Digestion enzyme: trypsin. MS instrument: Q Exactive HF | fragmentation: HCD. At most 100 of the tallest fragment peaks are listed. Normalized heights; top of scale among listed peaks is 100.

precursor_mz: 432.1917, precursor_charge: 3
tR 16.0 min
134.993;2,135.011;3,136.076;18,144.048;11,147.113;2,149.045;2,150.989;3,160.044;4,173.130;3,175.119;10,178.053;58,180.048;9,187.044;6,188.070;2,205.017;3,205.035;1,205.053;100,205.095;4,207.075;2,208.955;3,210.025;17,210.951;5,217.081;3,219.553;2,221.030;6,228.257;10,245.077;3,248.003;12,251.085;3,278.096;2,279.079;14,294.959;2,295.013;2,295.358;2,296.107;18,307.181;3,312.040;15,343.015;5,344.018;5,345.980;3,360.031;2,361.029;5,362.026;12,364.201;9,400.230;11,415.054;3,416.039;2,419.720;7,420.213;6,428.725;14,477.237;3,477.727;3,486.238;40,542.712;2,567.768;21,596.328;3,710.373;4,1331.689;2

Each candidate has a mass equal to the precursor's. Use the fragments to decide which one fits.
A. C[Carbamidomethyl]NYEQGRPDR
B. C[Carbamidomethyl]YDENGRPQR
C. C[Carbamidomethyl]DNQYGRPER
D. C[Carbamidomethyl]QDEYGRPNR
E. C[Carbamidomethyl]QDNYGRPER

B, sequence C[Carbamidomethyl]YDENGRPQR. The matched b and y ions number 2 for A, 7 for B, 2 for C, 2 for D and 2 for E.

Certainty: 0.99
Annotated peaks: 136.08 imm. Y, 175.12 y1, 296.11 a2, 307.18 y5++, 364.20 y6++, 400.23 y3, 419.72 y7-H2O++, 420.21 y7-NH3++, 428.73 y7++, 477.24 y8-H2O++, 477.73 y8-NH3++, 486.24 y8++, 567.77 y9++, 596.33 y5-NH3, 710.37 y6-NH3